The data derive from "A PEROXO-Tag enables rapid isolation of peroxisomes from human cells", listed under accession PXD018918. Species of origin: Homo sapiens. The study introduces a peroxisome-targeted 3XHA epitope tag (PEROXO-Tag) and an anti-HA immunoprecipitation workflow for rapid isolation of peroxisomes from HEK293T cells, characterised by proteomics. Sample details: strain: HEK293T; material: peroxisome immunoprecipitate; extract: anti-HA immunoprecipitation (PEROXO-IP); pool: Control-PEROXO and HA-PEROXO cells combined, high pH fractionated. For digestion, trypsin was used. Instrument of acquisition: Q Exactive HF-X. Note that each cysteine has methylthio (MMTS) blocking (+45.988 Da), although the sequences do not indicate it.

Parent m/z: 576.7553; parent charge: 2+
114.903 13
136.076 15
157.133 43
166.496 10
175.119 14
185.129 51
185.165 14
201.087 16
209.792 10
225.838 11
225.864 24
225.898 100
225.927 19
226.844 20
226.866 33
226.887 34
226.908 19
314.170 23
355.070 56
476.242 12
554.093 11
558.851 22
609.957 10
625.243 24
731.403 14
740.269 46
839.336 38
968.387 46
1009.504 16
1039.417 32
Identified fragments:
y1 +R 175.119
y4 +TAE 476.242
y5 +C 625.243
y6 +D 740.269
y7 +V 839.336
y8 +E 968.387
y9 +A 1039.417
b2 +IA 185.129
b3 +E 314.170
a2 157.133
internal AE 201.087
Likeliest peptide: IAEVDCTAER
Est. probability: 99%
PTMs: only the fixed ones
Precursor mass error: +0.8 ppm
Explained intensity: 43%
Backbone bonds with an ion: 7 of 9
Protein match: Thioredoxin domain-containing protein 5 (TXNDC5, Q8NBS9)
Protein positions: 376-385
Order taken from the database: T7-E9